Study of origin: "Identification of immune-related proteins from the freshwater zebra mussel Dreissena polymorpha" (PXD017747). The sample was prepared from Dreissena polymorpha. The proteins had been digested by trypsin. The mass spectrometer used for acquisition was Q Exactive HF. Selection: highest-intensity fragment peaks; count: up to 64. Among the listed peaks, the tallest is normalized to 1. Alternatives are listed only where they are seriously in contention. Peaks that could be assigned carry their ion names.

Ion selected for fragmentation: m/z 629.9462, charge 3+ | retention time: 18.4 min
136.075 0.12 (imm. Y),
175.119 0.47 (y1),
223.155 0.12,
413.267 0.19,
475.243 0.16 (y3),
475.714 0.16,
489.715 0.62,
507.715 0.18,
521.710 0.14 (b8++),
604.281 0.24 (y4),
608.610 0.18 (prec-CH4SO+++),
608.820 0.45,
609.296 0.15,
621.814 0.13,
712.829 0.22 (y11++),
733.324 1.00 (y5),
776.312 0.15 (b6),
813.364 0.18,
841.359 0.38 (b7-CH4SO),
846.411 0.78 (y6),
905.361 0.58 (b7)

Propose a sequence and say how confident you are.
M[Oxidation]C[Carbamidomethyl]RPSQEHLEEHYR (0.99)

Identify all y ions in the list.
y1, y3, y4, y5, y6 and y11.

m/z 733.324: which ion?
Identity of m/z 733.324: y5 - the last 5 residues (EEHYR), charge 1+.

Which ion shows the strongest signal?
m/z 733.324 is identified as y5, representing the last 5 residues (EEHYR), charge 1+.